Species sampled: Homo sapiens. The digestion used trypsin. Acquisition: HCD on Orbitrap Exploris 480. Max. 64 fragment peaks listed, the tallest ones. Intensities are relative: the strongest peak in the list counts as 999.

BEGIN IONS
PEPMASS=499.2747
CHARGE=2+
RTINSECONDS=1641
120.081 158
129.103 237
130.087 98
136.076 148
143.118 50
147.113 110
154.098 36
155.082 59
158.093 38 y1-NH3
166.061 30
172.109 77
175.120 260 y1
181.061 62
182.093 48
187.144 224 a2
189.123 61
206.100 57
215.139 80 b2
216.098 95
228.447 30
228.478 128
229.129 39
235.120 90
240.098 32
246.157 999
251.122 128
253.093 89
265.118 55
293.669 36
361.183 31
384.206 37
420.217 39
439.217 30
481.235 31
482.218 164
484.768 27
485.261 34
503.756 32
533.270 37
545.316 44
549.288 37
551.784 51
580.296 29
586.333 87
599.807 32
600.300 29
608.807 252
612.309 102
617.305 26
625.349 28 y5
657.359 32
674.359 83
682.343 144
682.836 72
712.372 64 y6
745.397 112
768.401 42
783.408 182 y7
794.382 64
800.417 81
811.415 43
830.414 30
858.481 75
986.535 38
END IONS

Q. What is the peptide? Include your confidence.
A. TLASALHER
Probability: 0.99
Next best: n/a